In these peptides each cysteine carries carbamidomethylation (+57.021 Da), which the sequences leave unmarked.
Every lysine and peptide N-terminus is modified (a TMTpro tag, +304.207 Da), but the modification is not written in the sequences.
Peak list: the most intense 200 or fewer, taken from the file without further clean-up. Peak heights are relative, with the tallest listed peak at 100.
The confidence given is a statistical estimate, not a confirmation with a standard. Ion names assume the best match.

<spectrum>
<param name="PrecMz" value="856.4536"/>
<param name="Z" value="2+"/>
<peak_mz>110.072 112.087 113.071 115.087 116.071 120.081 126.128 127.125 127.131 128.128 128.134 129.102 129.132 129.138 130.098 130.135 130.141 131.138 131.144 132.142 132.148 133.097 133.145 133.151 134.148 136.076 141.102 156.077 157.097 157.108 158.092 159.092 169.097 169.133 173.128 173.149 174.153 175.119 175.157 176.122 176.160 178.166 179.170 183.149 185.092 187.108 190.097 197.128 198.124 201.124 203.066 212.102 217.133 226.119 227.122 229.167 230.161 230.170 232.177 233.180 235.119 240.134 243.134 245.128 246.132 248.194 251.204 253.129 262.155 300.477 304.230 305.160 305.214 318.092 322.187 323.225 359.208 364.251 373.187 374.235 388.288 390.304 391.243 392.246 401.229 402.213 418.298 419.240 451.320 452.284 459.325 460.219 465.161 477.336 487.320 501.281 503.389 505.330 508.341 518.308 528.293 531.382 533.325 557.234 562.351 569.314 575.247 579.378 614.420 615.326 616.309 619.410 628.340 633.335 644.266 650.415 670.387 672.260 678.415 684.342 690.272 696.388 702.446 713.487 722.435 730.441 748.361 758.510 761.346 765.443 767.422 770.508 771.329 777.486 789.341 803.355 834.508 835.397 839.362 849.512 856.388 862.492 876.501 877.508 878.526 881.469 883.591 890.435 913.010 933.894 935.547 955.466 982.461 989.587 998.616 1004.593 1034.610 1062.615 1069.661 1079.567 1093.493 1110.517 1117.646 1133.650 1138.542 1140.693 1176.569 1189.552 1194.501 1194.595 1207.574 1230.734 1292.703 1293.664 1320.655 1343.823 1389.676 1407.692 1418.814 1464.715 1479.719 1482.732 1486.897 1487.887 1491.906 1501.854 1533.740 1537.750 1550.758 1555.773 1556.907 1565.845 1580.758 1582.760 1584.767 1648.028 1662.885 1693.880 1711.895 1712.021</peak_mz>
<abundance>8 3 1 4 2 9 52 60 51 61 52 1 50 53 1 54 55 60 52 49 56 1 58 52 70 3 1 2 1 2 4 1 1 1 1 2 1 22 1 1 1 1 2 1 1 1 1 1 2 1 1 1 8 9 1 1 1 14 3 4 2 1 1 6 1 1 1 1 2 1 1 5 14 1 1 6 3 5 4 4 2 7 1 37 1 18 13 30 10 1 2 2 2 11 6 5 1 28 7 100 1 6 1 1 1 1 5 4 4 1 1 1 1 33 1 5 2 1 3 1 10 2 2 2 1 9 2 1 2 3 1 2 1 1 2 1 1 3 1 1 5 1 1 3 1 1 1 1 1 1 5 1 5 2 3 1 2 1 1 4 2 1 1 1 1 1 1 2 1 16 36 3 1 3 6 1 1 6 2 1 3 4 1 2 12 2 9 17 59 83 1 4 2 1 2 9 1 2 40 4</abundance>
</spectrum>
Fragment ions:
y1 +R 175.119
y2 +F 322.187
y3 +P 419.240
y4 +V 518.308
y5 +D 633.335
y6 +D 748.361
y7 +S 835.397
y8 +F 982.461
y9 +Q 1110.517
y10 +P 1207.574
y11 +L 1320.655
b1 +S 392.246
b2 +L 505.330
b4 +PQ 730.441
b5 +F 877.508
b7 +SD 1079.567
b8 +D 1194.595
b9 +V 1293.664
y1-H2O 157.108
y1-NH3 158.092
y2-NH3 305.160
y3-H2O 401.229
y3-NH3 402.213
y4-NH3 501.281
y5-H2O 615.326
y5-NH3 616.309
y9-NH3 1093.493
b2-H2O 487.320
a1 364.251
a2 477.336
a4 702.446
a5 849.512
parent 1711.895
internal VP-CO 169.133
internal VP 197.128
internal PQ-CO 198.124
internal SD 203.066
internal PF-CO 217.133
internal PQ 226.119
internal PF 245.128
internal SDD 318.092
internal PQF 373.187
internal PQFS 460.219
internal FSDD 465.161
internal PQFSD 575.247
internal PQFSDD 690.272
Imm-R-NH3 112.087
Imm-F 120.081
cleaved tag 305.214
reporter ion 126.128
reporter ion 127.125
reporter ion 127.131
reporter ion 128.128
reporter ion 128.134
reporter ion 129.132
reporter ion 129.138
reporter ion 130.135
reporter ion 130.141
reporter ion 131.138
reporter ion 131.144
reporter ion 132.142
reporter ion 132.148
reporter ion 133.145
reporter ion 133.151
reporter ion 134.148
y1 iso1 176.122
internal PQ iso1 227.122
internal PF iso1 246.132
Candidates, best first:
- SLPQFSDDVPFR (0.99)
Chemical formula: C72[13C]7H119N17[15N]2O23 | Precursor error: +1.4 ppm | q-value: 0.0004 | From protein: Endoplasmic reticulum lectin (LOC103054030, A0A9F2R8K4) | Taxon: Python bivittatus | Measured neutral mass: 1710.893 Da | Residues whose order the peaks leave open: none

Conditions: The sample was obtained from Python bivittatus. Sample details: material: heart ventricle tissue; mixed: pooled feeding timepoints (TMT multiplex). Proteolysis: trypsin. MS used: Q Exactive HF-X. Fragment m/z values are singly charged equivalents where a charge could be assigned, and as recorded otherwise.